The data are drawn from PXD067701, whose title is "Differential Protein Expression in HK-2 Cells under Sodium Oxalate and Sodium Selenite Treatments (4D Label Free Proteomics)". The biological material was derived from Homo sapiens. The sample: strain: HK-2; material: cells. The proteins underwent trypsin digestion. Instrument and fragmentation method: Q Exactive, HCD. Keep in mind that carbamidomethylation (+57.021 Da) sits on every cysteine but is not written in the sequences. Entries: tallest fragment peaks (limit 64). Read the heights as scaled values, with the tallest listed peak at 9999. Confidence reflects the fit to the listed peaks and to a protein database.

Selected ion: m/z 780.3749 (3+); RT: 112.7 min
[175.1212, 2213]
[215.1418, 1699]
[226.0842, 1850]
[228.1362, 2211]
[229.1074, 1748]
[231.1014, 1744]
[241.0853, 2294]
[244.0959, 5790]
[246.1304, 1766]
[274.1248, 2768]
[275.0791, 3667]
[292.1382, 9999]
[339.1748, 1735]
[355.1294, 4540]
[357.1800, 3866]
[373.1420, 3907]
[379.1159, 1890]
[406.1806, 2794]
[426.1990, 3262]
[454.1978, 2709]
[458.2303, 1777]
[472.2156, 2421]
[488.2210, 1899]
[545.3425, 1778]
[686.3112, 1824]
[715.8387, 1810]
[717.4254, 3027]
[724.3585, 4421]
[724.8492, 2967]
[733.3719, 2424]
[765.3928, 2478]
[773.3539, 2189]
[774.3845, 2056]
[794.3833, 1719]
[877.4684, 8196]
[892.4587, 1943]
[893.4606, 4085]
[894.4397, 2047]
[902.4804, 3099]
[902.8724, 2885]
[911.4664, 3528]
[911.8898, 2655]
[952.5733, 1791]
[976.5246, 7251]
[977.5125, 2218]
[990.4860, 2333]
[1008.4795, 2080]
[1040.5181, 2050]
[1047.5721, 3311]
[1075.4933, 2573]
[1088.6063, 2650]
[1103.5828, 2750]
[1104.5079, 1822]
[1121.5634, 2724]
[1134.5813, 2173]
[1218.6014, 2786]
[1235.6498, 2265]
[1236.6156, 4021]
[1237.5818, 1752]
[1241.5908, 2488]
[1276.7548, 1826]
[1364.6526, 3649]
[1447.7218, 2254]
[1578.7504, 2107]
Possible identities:
- CMSPPISMAETSAVCTAASVIR (confidence 0.90)
Elemental formula: C95H163N27O33S4; Calculated mass: 2338.0789 Da; Mass error: +10.2 ppm; Cleavages seen: 11 of 21; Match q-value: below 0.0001; Protein: 2-hydroxyacyl-CoA lyase 1 (HACL1, Q9UJ83); Protein's organism: Homo sapiens; Residues whose order the peaks leave open: C1-S3, P4-I6, M8-E10, T16-A17, A18-I21
Peaks accounted for: y1 (175.1212); b3 (379.1159); y5 (545.3425); b6 (686.3112); y7 (717.4254); b7 (773.3539); parent-H2O+++ (774.3845); y8 (877.4684); y9 (976.5246); y10 (1047.5721); y11 (1134.5813); y12-NH3 (1218.6014); y12 (1235.6498)
Likely also present: EENVGLHQTLDQTLNELNCI (3+, m/z 780.72): y3 (406.1806); b9 (1008.4795); b10 (1121.5634); b12 (1364.6526)